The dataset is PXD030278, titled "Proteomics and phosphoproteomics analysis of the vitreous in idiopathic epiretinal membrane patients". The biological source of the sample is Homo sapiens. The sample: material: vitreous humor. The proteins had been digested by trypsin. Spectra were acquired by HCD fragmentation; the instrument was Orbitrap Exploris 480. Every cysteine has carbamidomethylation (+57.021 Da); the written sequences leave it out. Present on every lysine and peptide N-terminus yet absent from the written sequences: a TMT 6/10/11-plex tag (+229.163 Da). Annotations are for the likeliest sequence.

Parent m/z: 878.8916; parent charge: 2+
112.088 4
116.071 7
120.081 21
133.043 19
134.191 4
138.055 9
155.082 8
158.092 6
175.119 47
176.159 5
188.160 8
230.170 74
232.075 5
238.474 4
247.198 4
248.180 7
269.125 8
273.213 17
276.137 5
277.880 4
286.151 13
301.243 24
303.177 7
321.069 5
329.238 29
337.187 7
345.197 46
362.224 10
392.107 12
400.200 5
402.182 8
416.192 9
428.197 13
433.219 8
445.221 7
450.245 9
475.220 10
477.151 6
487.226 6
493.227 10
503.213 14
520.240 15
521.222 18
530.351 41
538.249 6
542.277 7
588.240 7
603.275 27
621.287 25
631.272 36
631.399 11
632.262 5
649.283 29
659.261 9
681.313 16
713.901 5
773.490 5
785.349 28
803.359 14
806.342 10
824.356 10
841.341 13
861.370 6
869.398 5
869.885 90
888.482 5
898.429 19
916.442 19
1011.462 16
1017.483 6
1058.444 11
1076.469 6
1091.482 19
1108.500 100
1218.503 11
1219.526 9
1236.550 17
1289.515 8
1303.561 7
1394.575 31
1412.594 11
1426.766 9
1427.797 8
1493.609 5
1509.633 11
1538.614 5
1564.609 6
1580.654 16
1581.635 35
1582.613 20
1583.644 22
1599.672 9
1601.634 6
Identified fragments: nothing assigned
Candidate: not identified
Measured neutral mass: 1755.769 Da